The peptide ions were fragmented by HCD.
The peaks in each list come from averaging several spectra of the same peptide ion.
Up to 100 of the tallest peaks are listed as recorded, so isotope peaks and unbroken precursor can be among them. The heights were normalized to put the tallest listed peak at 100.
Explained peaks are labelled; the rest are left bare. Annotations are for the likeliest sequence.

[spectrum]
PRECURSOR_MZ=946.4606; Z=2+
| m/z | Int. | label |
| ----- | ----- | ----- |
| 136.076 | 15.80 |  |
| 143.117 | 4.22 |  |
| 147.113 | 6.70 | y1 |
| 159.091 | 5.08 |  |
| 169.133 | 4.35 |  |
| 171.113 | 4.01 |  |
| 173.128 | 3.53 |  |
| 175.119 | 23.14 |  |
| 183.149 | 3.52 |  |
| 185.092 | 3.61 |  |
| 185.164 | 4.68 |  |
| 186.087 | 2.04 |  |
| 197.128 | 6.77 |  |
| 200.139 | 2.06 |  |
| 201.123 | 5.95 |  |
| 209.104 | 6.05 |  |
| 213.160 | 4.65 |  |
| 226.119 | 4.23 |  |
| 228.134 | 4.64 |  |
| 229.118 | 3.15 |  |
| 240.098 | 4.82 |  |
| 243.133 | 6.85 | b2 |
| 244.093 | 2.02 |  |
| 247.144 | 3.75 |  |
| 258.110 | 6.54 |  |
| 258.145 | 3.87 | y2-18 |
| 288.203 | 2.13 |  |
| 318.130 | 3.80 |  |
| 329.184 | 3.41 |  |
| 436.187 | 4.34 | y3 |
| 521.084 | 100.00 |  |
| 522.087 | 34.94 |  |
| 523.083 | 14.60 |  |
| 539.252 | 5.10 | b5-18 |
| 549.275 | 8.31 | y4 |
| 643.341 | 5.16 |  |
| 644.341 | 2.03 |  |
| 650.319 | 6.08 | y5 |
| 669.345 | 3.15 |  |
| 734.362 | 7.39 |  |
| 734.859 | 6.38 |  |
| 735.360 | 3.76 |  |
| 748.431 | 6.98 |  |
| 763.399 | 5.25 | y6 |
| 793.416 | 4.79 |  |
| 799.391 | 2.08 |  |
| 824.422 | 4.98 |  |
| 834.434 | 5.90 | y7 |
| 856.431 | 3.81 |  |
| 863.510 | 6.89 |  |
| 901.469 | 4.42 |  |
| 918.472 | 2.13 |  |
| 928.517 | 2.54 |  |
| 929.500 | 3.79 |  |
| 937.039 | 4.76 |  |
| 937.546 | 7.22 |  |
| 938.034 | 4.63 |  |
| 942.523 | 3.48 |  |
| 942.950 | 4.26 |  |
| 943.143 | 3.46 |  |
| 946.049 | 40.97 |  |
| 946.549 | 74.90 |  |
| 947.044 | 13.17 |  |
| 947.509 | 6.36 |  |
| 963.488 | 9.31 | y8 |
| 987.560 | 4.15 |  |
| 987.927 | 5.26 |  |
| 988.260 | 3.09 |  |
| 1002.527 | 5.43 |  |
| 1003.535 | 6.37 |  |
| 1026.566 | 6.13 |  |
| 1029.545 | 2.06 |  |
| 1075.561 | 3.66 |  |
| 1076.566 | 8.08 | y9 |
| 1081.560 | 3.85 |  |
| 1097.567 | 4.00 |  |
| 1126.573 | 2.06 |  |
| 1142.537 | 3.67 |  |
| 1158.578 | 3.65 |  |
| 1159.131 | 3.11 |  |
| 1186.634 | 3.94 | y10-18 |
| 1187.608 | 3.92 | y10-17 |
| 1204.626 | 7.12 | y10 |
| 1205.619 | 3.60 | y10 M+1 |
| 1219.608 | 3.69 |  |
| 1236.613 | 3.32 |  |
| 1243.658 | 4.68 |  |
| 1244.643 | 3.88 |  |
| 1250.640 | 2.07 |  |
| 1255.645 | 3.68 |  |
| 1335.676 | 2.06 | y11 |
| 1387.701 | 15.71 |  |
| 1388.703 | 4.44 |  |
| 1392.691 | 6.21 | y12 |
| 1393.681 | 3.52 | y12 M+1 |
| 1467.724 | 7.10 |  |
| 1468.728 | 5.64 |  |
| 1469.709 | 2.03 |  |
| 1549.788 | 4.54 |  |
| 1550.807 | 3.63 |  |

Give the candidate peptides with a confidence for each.
1) EIEQGMQIEALTLC[+57.0215]EK: 99%

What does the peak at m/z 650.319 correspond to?
The ion at m/z 650.319 is y5, corresponding to the last 5 residues (TLCEK), charge 1+.

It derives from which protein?
Single-stranded-DNA-specific exonuclease RecJ (recJ, P21893), residues 331 to 346.

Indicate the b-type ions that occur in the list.
b2.

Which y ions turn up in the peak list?
y1, y3, y4, y5, y6, y7, y8, y9, y10, y11 and y12.